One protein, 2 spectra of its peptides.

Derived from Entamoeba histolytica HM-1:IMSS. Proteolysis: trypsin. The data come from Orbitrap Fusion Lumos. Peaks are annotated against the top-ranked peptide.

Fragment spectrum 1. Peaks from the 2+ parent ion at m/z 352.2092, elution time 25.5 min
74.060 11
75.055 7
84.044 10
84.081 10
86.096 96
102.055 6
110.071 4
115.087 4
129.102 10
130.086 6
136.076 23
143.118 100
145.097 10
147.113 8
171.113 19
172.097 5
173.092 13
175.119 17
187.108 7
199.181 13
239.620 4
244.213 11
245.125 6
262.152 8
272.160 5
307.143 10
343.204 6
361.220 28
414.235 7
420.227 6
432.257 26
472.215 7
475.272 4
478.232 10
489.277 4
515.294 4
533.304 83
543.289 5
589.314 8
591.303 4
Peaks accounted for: 175.119 [y1 +R]; 262.152 [y2 +S]; 361.220 [y3 +V]; 432.257 [y4 +A]; 533.304 [y5 +T]; 171.113 [b2 +GI]; 272.160 [b3 +T]; 245.125 [y2-17]; 515.294 [y5-18]; 143.118 [a2]; 145.097 [internal-TA-28]; 173.092 [internal-TA]; 187.108 [internal-VS]; 74.060 [immonium T]; 86.096 [immonium L/I]
Putative peptide: GITAVSR, high

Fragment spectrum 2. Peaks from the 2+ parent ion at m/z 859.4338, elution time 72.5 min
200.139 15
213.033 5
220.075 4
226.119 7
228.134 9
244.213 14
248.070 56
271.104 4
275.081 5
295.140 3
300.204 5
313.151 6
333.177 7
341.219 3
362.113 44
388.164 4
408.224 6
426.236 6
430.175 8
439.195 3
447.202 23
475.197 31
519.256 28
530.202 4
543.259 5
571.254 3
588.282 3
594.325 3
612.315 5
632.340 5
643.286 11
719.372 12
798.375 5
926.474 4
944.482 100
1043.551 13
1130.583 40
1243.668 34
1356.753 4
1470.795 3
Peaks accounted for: 333.177 [y3 +GEK]; 519.256 [y4 +W]; 632.340 [y5 +I]; 719.372 [y6 +S]; 944.482 [y8 +PQ]; 1043.551 [y9 +V]; 1130.583 [y10 +S]; 1243.668 [y11 +I]; 1356.753 [y12 +I]; 1470.795 [y13 +N]; 248.070 [b2 +SC(+57.02)]; 362.113 [b3 +N]; 475.197 [b4 +I]; 588.282 [b5 +I]; 926.474 [y8-18]; 571.254 [b5-17]; 220.075 [a2]; 447.202 [a4]; 200.139 [internal-NI-28]; 226.119 [internal-PQ]; 228.134 [internal-NI]; 275.081 [internal-C(+57.02)N]; 295.140 [internal-PQS-18]; 313.151 [internal-PQS]; 341.219 [internal-NII]; 388.164 [internal-C(+57.02)NI]; 426.236 [internal-PQSI]; 612.315 [internal-PQSIW]
Putative peptide: SC(+57.02)NIISVPQSIWGEK, high

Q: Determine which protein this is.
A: AP complex subunit sigma (EHI_103550, A0A8U0WPQ7).

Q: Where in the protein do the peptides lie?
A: SCNIISVPQSIWGEK (46-60), GITAVSR (61-67).

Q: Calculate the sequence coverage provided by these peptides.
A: A total of 22 of 163 residues (13%).